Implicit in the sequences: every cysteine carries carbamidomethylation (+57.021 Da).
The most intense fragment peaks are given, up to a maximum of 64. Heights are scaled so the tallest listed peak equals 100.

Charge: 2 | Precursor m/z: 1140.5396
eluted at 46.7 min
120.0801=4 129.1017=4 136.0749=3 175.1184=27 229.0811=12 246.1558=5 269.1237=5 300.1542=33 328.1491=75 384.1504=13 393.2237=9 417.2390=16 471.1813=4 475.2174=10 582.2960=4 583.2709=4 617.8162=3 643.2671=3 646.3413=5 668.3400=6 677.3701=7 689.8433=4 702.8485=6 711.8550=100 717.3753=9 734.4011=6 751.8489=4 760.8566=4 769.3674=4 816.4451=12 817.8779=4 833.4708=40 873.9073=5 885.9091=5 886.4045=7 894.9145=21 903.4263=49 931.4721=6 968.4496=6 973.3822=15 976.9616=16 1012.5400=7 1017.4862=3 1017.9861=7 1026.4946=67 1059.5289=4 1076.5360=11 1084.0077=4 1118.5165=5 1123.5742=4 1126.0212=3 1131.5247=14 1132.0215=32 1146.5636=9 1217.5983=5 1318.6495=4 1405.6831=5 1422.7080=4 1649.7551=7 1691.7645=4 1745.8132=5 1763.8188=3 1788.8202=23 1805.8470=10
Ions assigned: 120.0801 (F immonium); 175.1184 (y_1); 229.0811 (b_2); 246.1558 (y_2); 269.1237 (PGN internal); 300.1542 (a_3); 328.1491 (b_3); 384.1504 (PGND internal); 393.2237 (y_3); 471.1813 (PGNDS internal); 475.2174 (b_4); 582.2960 (y_10 2+); 617.8162 (y_11 2+); 646.3413 (y_5-NH3); 668.3400 (y_12 2+); 702.8485 (y_13-H2O 2+); 711.8550 (y_13 2+); 717.3753 (y_6-NH3); 734.4011 (y_6); 760.8566 (y_14-NH3 2+); 769.3674 (y_14 2+); 816.4451 (y_7-NH3); 817.8779 (y_15-NH3 2+); 833.4708 (y_7); 894.9145 (y_17-NH3 2+); 903.4263 (y_17 2+); 931.4721 (y_8-NH3); 968.4496 (y_18-NH3 2+); 976.9616 (y_18 2+); 1017.4862 (y_19-H2O 2+); 1017.9861 (y_19-NH3 2+); 1026.4946 (y_19 2+); 1059.5289 (y_9-NH3); 1084.0077 (y_20 2+); 1131.5247 (parent-H2O 2+); 1132.0215 (parent-NH3 2+); 1146.5636 (y_10-NH3); 1217.5983 (y_11-NH3); 1318.6495 (y_12-NH3); 1405.6831 (y_13-NH3); 1422.7080 (y_13); 1691.7645 (y_16-NH3); 1788.8202 (y_17-NH3); 1805.8470 (y_17)
Shortlist:
- (ac)-ADVFPGNDSTASQDVANRFAR [99%]
Elemental formula: C96H146N30O35; Monoisotopic mass: 2279.0567 Da; Precursor error: +3.5 ppm; Share of listed intensity explained: 85%; Cleavages seen: 14 of 20; Protein match: Protein kinase C alpha type (PRKCA, P17252); Residues: 2-22; Order not shown by the fragments: P5-N7, S12-D14, A16-R18

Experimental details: The sample analysed here came from Homo sapiens. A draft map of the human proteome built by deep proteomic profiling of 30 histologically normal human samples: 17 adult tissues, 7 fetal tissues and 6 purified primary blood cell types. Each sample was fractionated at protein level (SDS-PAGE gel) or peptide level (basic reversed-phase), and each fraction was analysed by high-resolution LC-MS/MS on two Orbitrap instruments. Experimental condition: clinical group: histologically normal; time: fetal; material: testis; extract: basic reversed-phase peptide fractionation; method: basic reversed-phase fractionation, LTQ Orbitrap Elite; fraction: 14. enzyme=trypsin. The fragmentation method was HCD.